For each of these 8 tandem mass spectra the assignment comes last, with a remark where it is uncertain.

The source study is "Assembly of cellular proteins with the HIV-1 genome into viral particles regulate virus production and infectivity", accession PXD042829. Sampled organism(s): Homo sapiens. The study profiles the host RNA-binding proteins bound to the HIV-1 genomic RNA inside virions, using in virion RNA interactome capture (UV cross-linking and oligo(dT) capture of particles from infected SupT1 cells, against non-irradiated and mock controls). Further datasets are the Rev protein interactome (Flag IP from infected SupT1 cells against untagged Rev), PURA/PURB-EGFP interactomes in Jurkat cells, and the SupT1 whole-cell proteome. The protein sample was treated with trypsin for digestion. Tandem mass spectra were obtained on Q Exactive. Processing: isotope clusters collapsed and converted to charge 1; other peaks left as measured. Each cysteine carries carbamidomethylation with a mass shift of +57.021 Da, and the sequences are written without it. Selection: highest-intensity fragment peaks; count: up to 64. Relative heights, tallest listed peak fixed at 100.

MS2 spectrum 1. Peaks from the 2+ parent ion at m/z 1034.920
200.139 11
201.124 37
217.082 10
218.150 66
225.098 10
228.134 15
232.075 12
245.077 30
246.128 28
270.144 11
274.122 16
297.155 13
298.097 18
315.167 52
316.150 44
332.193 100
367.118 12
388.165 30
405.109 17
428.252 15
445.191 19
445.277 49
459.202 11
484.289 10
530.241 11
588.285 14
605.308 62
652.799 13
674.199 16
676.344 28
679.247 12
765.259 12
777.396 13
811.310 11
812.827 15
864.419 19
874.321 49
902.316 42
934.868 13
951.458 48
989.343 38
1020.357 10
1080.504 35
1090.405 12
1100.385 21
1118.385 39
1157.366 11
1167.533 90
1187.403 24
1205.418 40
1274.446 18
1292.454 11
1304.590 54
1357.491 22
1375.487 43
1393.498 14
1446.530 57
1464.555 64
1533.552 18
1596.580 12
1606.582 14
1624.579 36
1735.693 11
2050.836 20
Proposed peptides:
* SLDECCHSESSTACLNAK (prob. 0.99)
Calculated monoisotopic mass: 2067.8296 Da
Assignments: 332.19 y3; 1167.53 y11; 218.15 y2; 1464.56 b13; 605.31 y5; 1446.53 b13-H2O; 1304.59 y12; 315.17 y3-NH3; 445.28 y4; 874.32 a7; 951.46 y9; 316.15 b3; 1375.49 b12-H2O; 902.32 b7; 1205.42 b10; 1118.39 b9; 989.34 b8; 201.12 b2; 1624.58 b14; 1080.50 y10; 388.17 CLN internal; 245.08 DE internal; 676.34 y6; 246.13 CL-CO internal; 1187.40 b10-H2O; 1100.39 b9-H2O; 445.19 b4; 864.42 y8; 1274.45 b11-H2O; 298.10 CH internal; 405.11 DEC internal; 274.12 CL internal; 812.83 y14++; 428.25 y4-NH3; 228.13 LN internal; 1393.50 b12; 588.29 y5-NH3; 652.80 y12++; 934.87 y16++; 777.40 y7; 232.08 AC internal; 1596.58 a14; 765.26 b6; 1735.69 y15-H2O; 1292.45 b11; 459.20 ACLN internal; 200.14 y2-H2O; 217.08 SE internal; 225.10 HS internal

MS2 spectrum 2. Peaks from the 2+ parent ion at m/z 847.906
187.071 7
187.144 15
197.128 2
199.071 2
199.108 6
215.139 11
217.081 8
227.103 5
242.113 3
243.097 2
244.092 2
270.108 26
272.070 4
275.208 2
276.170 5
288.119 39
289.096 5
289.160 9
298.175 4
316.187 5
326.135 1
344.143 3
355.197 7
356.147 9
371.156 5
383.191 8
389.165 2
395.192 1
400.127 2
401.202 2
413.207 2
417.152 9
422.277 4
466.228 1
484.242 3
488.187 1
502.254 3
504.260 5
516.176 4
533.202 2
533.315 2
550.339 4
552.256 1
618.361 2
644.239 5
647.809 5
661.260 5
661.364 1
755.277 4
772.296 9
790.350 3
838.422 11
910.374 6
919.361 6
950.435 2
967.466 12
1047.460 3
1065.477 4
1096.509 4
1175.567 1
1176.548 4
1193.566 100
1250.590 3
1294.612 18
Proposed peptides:
* ADTLTPEECQQFKK (prob. 0.99)
Calculated monoisotopic mass: 1693.7981 Da
Assignments: 1193.57 y9; 288.12 b3; 270.11 b3-H2O; 1294.61 y10; 187.14 TL-CO internal; 967.47 y7; 838.42 y6; 215.14 TL internal; 772.30 PEECQQ internal; 356.15 PEE internal; 383.19 b4-H2O; 217.08 DT internal; 187.07 b2; 199.11 TP internal; 289.10 CQ internal; 644.24 PEECQ internal; 227.10 PE internal; 316.19 TLT internal; 647.81 y10++; 276.17 FK internal; 550.34 y4; 1096.51 y8; 1176.55 y9-NH3; 516.18 PEEC internal; 422.28 y3; 298.18 TLT-H2O internal; 484.24 y7++; 502.25 b5; 199.07 DT-H2O internal; 197.13 TL-H2O internal; 401.20 b4; 275.21 y2; 533.32 y4-NH3; 950.44 y7-NH3; 661.36 y5-NH3; 1175.57 y9-H2O

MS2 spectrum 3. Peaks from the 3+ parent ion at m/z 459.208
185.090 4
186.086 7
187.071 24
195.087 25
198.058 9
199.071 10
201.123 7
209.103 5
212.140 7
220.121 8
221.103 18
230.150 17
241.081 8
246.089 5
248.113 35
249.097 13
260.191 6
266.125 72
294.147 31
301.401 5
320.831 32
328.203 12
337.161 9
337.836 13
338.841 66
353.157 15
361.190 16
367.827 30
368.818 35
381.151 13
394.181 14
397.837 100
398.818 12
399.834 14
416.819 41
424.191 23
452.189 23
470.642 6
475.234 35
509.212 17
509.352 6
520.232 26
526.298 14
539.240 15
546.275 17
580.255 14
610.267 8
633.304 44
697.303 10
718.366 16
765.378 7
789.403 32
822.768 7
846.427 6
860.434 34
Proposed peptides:
* ADAGHAGVSANMM[+15.9949]K (prob. 0.75)
* ADAGHAGVSANM[+15.9949]MK (prob. 0.15)
Localization is not certain.
Assignments (top candidate): 633.30 y6-CH4SO; 475.23 y4-CH4SO; 860.43 y9-CH4SO; 294.15 y2; 187.07 b2; 424.19 a5; 452.19 b5; 230.15 y2-CH4SO; 361.19 y3-CH4SO; 539.24 y4; 580.26 b7; 697.30 y6; 610.27 y5

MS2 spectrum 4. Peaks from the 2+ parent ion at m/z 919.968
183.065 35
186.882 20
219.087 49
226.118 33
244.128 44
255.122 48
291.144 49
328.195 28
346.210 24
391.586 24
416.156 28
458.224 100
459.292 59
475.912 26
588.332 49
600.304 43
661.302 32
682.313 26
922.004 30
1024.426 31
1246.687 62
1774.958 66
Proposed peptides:
* KDVDAAYM[+15.9949]NKVELQAK (prob. 0.85)
Calculated monoisotopic mass: 1837.9244 Da
Assignments: 458.22 b4; 459.29 y4; 588.33 y5; 244.13 b2; 600.30 b6; 226.12 b2-H2O; 1024.43 b9; 328.20 y3-H2O; 682.31 b12-NH3++; 346.21 y3

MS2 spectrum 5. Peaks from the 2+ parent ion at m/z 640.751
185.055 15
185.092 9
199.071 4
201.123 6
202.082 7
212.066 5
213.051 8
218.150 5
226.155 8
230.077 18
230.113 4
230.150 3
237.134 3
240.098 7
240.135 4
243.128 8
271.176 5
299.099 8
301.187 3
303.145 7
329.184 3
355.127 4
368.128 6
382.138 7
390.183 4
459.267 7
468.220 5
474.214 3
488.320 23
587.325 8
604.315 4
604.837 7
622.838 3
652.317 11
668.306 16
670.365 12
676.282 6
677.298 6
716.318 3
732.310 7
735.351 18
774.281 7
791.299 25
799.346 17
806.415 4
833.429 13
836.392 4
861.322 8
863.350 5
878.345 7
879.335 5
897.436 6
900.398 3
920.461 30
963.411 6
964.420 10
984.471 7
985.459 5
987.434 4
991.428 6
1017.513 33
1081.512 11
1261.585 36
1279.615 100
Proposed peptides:
* DNSTMGYM[+15.9949]M[+15.9949]AK (prob. 0.55)
* DNSTM[+15.9949]GYM[+15.9949]MAK (prob. 0.15)
* DNSTM[+15.9949]GYMM[+15.9949]AK (prob. 0.15)
Localization is not certain.
Assignments (top candidate): 230.08 b2; 799.35 y7-CH4SO; 668.31 y6-CH4SO; 213.05 b2-NH3; 299.10 b3-H2O; 202.08 a2; 732.31 y6; 201.12 y2-NH3; 218.15 y2; 212.07 b2-H2O; 863.35 y7; 900.40 y8-CH4SO; 301.19 y3-CH4SO

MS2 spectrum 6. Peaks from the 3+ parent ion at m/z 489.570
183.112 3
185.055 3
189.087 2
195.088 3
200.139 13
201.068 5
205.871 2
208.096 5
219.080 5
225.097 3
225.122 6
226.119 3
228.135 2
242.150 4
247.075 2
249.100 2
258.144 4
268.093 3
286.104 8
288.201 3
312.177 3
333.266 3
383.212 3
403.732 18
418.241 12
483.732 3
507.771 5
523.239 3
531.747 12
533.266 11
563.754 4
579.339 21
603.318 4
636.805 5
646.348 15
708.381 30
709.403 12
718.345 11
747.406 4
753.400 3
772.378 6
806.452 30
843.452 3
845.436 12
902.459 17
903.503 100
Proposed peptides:
* LQVCGHEM[+15.9949]LAHR (prob. 0.90)
Calculated monoisotopic mass: 1465.6918 Da
Assignments: 708.38 y6-CH4SO; 579.34 y5-CH4SO; 902.46 y8-CH4SO; 845.44 y7-CH4SO; 531.75 y9-CH4SO++; 772.38 y6; 225.12 b2-NH3; 242.15 b2; 563.75 y9++; 312.18 y2; 483.73 y8++; 383.21 y3

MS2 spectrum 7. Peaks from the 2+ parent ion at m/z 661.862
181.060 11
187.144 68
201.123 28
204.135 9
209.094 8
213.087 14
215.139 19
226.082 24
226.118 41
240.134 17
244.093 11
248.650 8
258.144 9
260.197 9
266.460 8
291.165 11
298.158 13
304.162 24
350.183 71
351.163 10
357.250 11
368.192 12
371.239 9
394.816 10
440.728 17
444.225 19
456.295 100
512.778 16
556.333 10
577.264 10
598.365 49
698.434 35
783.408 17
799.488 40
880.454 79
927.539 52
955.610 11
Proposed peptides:
* [-17.0265]-QNGIQTNKPALR (prob. 0.90)
Calculated monoisotopic mass: 1321.7102 Da
Assignments: 456.30 y4; 927.54 y8; 799.49 y7; 698.43 y6; 226.08 b2

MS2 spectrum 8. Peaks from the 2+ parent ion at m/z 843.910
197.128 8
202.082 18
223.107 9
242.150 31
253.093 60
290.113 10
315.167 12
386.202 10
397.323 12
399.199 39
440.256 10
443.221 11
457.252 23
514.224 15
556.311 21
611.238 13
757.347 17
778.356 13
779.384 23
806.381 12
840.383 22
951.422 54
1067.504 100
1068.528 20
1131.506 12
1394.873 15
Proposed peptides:
* VAASNIVQM[+15.9949]KDDHDK (prob. 0.90)
Calculated monoisotopic mass: 1685.8043 Da
Assignments: 1067.50 y9-CH4SO; 399.20 y3; 242.15 b3; 840.38 y7-CH4SO; 556.31 b6; 757.35 y6; 514.22 y4; 611.24 y5-H2O; 1131.51 y9; 315.17 SNI internal; 443.22 b5; 386.20 ASNI internal